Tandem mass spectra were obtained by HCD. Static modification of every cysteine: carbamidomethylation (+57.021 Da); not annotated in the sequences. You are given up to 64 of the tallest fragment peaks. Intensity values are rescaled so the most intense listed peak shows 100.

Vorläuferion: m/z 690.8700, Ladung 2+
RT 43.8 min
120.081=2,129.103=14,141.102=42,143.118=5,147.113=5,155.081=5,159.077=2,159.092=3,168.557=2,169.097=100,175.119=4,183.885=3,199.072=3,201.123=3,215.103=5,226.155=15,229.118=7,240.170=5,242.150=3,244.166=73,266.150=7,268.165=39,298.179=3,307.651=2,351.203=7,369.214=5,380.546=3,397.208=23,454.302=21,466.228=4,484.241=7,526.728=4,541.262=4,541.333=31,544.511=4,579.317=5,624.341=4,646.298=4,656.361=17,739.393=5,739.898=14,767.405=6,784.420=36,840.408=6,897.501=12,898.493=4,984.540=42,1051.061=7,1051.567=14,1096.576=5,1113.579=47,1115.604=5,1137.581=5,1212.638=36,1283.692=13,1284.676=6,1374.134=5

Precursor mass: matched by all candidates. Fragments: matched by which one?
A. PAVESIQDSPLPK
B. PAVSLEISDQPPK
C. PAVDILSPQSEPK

Select A (PAVESIQDSPLPK). Tally of matched b and y ions: 17 for A, 9 for B and 8 for C.

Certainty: 99%
Ions assigned: 129.103 -> y1-H2O; 141.102 -> a2; 147.113 -> y1; 169.097 -> b2; 201.123 -> SI internal; 226.155 -> y2-H2O; 229.118 -> VE internal; 240.170 -> a3; 242.150 -> IQ internal; 244.166 -> y2; 268.165 -> b3; 298.179 -> SPL internal; 369.214 -> a4; 397.208 -> b4; 454.302 -> y4; 466.228 -> b5-H2O; 484.241 -> b5; 541.333 -> y5; 579.317 -> b6-H2O; 656.361 -> y6; 784.420 -> y7; 840.408 -> b8; 897.501 -> y8; 984.540 -> y9; 1113.579 -> y10; 1137.581 -> b11; 1212.638 -> y11; 1283.692 -> y12